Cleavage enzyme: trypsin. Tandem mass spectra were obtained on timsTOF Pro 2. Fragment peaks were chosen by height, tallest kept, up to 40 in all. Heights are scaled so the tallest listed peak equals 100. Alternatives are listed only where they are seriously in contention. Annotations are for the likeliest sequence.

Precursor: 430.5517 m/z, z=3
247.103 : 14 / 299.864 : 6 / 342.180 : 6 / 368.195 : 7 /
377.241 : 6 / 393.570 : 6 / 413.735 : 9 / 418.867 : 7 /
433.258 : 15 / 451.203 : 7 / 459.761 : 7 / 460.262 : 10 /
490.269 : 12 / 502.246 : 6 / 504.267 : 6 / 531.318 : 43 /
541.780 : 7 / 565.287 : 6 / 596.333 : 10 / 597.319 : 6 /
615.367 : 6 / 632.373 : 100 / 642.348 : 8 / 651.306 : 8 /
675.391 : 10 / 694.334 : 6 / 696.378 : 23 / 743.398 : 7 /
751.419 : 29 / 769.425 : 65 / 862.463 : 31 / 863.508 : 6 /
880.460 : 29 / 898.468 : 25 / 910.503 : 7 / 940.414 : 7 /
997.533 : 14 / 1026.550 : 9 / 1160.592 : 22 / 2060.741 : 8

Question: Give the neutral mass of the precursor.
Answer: In daltons, 1288.633, from (m/z − 1.00728) × 3.

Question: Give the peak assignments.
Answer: 531.318 y4+; 632.373 y5+; 769.425 y6+; 898.468 y7+; 997.533 y8+; 1160.592 y9+; 751.419 y6-H2O+; 880.460 y7-H2O+; 490.269 y8-H2O++

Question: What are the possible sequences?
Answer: EYVEHTVKER [99%]

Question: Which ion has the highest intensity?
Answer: m/z 632.373 corresponds to y5+, i.e. the last 5 residues (TVKER), charge 1+.